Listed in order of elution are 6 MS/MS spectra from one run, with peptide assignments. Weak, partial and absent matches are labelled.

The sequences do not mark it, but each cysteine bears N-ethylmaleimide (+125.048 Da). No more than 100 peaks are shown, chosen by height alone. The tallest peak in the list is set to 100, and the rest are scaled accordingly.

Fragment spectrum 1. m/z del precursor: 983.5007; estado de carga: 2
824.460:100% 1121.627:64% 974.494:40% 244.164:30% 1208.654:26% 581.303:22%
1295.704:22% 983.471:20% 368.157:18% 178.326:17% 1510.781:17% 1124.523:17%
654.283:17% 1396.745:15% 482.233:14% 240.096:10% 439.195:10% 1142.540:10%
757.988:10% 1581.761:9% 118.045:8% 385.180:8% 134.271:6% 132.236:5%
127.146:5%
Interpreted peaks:
y2 244.164
y7 824.460
y10 1121.627
y11 1208.654
y12 1295.704
y13 1396.745
y14 1510.781
b3 385.180
b11 1142.540
b2-NH3 240.096
b3-NH3 368.157
b4-NH3 439.195
b6-NH3 654.283
b11-H2O 1124.523
parent-H2O++ 974.494
internal-PQQQ 482.233
internal-PQQQV 581.303
ID: QQQANTSSPSIPQQQVPK
Conf.: strong

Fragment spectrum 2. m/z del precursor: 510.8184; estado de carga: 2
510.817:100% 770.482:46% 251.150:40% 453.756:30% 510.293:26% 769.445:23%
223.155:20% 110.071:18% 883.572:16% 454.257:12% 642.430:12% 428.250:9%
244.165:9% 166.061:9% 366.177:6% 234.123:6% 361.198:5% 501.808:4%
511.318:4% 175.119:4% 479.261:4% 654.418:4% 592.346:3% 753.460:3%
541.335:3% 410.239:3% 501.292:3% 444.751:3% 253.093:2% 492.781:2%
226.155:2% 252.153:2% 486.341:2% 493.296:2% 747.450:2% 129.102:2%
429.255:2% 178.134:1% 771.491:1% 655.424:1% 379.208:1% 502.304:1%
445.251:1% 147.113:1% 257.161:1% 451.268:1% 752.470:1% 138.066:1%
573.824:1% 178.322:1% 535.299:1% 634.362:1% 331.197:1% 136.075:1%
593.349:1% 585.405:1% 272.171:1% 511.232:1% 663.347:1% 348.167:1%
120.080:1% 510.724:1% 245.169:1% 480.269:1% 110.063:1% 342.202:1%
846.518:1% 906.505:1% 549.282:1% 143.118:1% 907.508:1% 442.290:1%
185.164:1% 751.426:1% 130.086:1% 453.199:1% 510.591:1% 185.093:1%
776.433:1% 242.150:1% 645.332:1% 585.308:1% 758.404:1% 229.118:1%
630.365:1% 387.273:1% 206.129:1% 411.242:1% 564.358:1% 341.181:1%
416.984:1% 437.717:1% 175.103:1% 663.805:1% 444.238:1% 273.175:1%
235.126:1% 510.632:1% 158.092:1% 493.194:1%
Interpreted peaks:
y1 175.119
y3 387.273
y4 486.341
y5 585.405
y6 642.430
y7 770.482
y8 883.572
y8++ 442.290
b2 251.150
b3 379.208
b5 535.299
b6 634.362
b7 747.450
b8 846.518
y1-NH3 158.092
y2-NH3 257.161
y7-NH3 753.460
b3-H2O 361.198
a2 223.155
parent-H2O++ 501.808
parent++ 510.817
internal-LQ 242.150
imm. H 110.071
b2 iso1 252.153
parent++ iso1 511.318
y7 iso1 771.491
ID: HLQGVVIVR
Conf.: very strong
Probably mixed in: IHDIIPSPK [z=2] - y1 147.113, y2 244.165, y3 331.197, b3 366.177, y4 428.250, b4 479.261, y5 541.335, b5 592.346, y6 654.418, y7 769.445, b7 776.433, y8 906.505

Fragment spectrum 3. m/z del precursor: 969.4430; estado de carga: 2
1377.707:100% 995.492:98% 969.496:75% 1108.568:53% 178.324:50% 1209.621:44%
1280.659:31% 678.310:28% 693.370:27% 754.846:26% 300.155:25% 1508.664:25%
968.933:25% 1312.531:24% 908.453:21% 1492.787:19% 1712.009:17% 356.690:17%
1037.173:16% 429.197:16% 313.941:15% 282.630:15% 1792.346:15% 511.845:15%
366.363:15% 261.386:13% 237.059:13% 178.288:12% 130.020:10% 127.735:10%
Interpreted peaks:
y5 693.370
y7 908.453
y8 995.492
y9 1108.568
y10 1209.621
y11 1280.659
y12 1377.707
ID: NTDDDPATLSSQYNLQR
Conf.: strong

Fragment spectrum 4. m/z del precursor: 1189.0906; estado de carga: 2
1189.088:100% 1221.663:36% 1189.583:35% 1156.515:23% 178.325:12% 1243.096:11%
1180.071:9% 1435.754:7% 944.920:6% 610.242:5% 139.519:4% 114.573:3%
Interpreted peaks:
y12 1221.663
y14 1435.754
b10 1156.515
parent-H2O++ 1180.071
parent++ 1189.088
parent++ iso1 1189.583
ID: KDEYGSYVVDPHTAVGLSVANR
Conf.: weak

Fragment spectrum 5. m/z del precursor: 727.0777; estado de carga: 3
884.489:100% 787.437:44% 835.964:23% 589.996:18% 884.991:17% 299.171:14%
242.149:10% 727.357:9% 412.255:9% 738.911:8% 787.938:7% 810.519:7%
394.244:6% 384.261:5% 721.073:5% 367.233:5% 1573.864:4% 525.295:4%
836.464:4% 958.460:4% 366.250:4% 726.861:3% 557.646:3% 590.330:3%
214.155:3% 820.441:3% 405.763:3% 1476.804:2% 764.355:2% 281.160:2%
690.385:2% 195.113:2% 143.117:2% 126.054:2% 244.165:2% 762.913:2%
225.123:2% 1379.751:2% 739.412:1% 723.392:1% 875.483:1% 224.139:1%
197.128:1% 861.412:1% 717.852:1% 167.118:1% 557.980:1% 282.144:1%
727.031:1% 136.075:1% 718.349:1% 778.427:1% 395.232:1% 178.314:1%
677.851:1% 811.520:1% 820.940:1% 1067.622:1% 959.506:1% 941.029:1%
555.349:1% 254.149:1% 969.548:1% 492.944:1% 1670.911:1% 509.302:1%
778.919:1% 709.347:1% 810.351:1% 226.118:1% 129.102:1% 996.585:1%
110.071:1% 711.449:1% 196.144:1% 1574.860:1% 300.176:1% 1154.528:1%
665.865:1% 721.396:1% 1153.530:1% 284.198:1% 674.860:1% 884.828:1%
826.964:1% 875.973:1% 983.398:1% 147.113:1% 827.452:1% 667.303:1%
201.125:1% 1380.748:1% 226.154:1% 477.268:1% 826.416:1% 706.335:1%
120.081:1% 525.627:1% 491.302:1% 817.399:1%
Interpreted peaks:
y1 147.113
y2 244.165
y5 555.349
y6 711.449
y7 810.519
y7++ 405.763
y9 996.585
y10 1067.622
y13 1379.751
y13++ 690.385
y14 1476.804
y14++ 738.911
y15 1573.864
y15++ 787.437
y16 1670.911
y16++ 835.964
y17++ 884.489
y18++ 941.029
y19++ 969.548
b2 242.149
b3 299.171
b4 412.255
b5 509.302
y1-H2O 129.102
y2-H2O 226.154
y15-H2O++ 778.427
y15-NH3++ 778.919
y16-H2O++ 826.964
y16-NH3++ 827.452
y17-H2O++ 875.483
y17-NH3++ 875.973
b2-H2O 224.139
b2-NH3 225.123
b3-H2O 281.160
b3-NH3 282.144
b4-H2O 394.244
b4-NH3 395.232
b5-H2O 491.302
a2 214.155
a4 384.261
parent-H2O+++ 721.073
parent-NH3+++ 721.396
internal-PP-CO 167.118
internal-PP 195.113
internal-LGI 284.198
b3 iso1 300.176
y14++ iso1 739.412
y15++ iso1 787.938
y7 iso1 811.520
y16++ iso1 836.464
y17++ iso1 884.991
y13 iso1 1380.748
y15 iso1 1574.860
ID: QLGIPPPPPSQAADVRPTLPK
Conf.: strong

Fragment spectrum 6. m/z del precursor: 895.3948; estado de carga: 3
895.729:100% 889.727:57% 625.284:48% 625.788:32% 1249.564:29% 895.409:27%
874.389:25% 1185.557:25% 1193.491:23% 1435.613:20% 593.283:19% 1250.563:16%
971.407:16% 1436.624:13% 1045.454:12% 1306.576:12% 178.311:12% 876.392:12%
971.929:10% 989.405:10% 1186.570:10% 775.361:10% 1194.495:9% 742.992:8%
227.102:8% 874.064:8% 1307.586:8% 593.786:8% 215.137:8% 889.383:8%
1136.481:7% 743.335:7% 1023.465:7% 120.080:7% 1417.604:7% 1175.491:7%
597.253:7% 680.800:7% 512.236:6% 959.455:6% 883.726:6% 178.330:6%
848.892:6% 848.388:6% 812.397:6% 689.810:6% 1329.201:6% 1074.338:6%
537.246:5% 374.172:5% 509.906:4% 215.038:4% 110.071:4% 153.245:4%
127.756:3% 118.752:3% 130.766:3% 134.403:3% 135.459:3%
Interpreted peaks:
y4 537.246
y6 775.361
y7 876.392
y8 1023.465
y8++ 512.236
y10 1249.564
y10++ 625.284
y11++ 689.810
y14++ 848.388
b7 874.389
b8 989.405
b9 1136.481
b10 1193.491
b10++ 597.253
b11 1306.576
b12 1435.613
y7-CH4SO 812.397
y10-CH4SO 1185.557
y10-CH4SO++ 593.283
y11-H2O++ 680.800
b8-H2O 971.407
b10-H2O 1175.491
b12-H2O 1417.604
a2 215.137
parent-CH4SO+++ 874.064
parent-H2O+++ 889.383
parent-NH3+++ 889.727
internal-EP 227.102
internal-PEF 374.172
imm. H 110.071
imm. F 120.080
y10-CH4SO++ iso1 593.786
y10++ iso1 625.788
y14++ iso1 848.892
y10-CH4SO iso1 1186.570
b10 iso1 1194.495
y10 iso1 1250.563
b11 iso1 1307.586
b12 iso1 1436.624
ID: EIESHFMDFGLEPEFTTHNTM(+15.99)R
Conf.: strong

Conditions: Species in the dataset: Yarrowia lipolytica and Rhodotorula toruloides. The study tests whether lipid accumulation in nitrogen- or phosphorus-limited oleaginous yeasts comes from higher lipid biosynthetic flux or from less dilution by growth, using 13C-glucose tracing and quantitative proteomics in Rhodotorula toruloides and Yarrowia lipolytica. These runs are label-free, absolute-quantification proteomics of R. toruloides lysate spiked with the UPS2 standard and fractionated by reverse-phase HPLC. Conditions of this sample: strain: IFO0880; material: cells; method: label-free data-dependent acquisition, Orbitrap Fusion Lumos. Protease used: trypsin. The data were collected using HCD fragmentation.